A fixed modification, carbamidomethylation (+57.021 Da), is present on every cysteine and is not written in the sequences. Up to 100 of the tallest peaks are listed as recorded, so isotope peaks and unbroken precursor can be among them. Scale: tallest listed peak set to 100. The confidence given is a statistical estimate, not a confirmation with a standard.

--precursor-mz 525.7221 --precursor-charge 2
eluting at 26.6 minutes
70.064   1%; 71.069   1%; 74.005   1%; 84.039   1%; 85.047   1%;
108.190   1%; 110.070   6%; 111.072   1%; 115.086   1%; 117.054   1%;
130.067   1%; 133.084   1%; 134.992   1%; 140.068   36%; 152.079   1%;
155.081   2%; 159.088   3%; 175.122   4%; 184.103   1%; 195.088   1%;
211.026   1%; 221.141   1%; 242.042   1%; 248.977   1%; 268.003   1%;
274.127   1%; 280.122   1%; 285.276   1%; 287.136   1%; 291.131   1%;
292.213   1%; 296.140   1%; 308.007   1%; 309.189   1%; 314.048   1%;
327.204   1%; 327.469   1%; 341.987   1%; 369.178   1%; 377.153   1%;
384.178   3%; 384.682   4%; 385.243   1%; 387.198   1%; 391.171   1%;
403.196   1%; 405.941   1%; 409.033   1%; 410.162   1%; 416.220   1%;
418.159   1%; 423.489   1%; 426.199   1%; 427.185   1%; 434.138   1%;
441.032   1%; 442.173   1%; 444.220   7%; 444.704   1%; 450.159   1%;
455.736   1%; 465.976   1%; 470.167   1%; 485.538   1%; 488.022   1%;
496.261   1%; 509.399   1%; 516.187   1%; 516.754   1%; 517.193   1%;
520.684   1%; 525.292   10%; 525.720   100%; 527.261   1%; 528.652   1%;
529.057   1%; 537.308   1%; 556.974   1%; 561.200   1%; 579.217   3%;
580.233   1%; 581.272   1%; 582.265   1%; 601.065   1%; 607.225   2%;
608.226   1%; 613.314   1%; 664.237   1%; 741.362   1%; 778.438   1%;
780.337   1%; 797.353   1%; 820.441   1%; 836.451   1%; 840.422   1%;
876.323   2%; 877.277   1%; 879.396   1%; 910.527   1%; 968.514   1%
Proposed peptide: (pyro)-QGDWHGPDR
Conf.: 99%
Calculated mass: 1049.4315 Da; Mass error: -1.8 ppm; Intensity explained: 58%; Cleavages seen: 5 of 8; From protein: Uncharacterized protein (HFX_0661, I3R2C5); Location: 33-41; Observed mass: 1049.430 Da
Annotated peaks:
- parent++, 525.720
- y4+, 444.220
- immonium H, 110.070
- y1+, 175.122
- y6++, 384.178
- b5+, 607.225
- b8+, 876.323
- y3+, 387.198
- b5+ isotope, 608.226
- b4+, 470.167
- y5+, 581.272
- immonium H isotope, 111.072
- b6+, 664.237
- y4-NH3+, 427.185
- a4+, 442.173
- immonium P, 70.064

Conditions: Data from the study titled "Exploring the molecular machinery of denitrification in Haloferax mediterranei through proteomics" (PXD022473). Sample: Haloferax mediterranei ATCC 33500. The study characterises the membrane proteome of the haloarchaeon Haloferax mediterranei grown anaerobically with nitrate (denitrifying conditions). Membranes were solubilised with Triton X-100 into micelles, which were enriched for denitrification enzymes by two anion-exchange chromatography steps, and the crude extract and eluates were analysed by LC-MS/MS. Experimental condition: strain: R-4 (ATCC 33500); material: membrane fraction (detergent micelles); genotype: wild type; treatment: anaerobic with 50 mM nitrate (denitrifying); time: 6 days anaerobic incubation; medium: 20% salt water with 0.5% yeast extract; extract: Triton X-100 solubilised membrane proteins; method: reversed-phase peptide LC, positive ESI QTOF, Auto MS/MS. The proteins underwent trypsin digestion. The fragments were produced by CID.